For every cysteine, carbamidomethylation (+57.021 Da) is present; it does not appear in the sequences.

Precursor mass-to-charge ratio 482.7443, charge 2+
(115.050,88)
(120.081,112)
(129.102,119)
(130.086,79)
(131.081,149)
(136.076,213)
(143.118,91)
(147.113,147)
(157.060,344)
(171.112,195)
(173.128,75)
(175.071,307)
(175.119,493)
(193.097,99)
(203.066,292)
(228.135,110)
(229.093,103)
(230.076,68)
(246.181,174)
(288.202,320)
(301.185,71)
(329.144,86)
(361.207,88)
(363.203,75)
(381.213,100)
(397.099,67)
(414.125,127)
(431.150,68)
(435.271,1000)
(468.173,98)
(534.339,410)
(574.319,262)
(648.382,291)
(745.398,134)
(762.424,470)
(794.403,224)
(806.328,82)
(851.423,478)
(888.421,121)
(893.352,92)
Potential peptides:
* SDNNVFLR [very high]
Theoretical neutral mass: 963.4774 Da
Mass error: -3.5 ppm
Explained intensity: 53%
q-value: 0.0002
Protein's organism: Marchantia polymorpha
Neutral mass: 963.474 Da
Order taken from the database: S1-D2
Fragment assignments:
(115.050,88) (n/a)
(120.081,112) (imm F)
(129.102,119) (n/a)
(130.086,79) (n/a)
(131.081,149) (n/a)
(136.076,213) (n/a)
(143.118,91) (n/a)
(147.113,147) (n/a)
(157.060,344) (n/a)
(171.112,195) (n/a)
(173.128,75) (n/a)
(175.071,307) (a2)
(175.119,493) (y1)
(193.097,99) (n/a)
(203.066,292) (b2)
(228.135,110) (n/a)
(229.093,103) (int. NN)
(230.076,68) (int. DN)
(246.181,174) (n/a)
(288.202,320) (y2)
(301.185,71) (n/a)
(329.144,86) (n/a)
(361.207,88) (n/a)
(363.203,75) (n/a)
(381.213,100) (n/a)
(397.099,67) (n/a)
(414.125,127) (b4-NH3)
(431.150,68) (b4)
(435.271,1000) (y3)
(468.173,98) (n/a)
(534.339,410) (y4)
(574.319,262) (n/a)
(648.382,291) (y5)
(745.398,134) (y6-NH3)
(762.424,470) (y6)
(794.403,224) (n/a)
(806.328,82) (n/a)
(851.423,478) (n/a)
(888.421,121) (n/a)
(893.352,92) (n/a)
Probably mixed in: LGGYGGVDVK, 2+, precursor 482.76. Ions: 147.113 is y1; 171.112 is b2; 228.135 is b3; 246.181 is y2; 361.207 is y3; 574.319 is y6; 794.403 is y8; 851.423 is y9

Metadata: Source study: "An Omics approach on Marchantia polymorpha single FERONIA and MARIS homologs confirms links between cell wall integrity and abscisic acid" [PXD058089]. Sampled organism(s): Marchantia polymorpha. Recorded for this sample: run type: fraction series; material: thallus with rhizoids; pooled conditions: Tak-1, Tak-2, Mpfer-1, Mpmri-1; extract: strong cation exchange fractionation; fraction: SCX fraction 6. Proteins were cut into peptides with trypsin. Acquisition: HCD on Q Exactive Plus.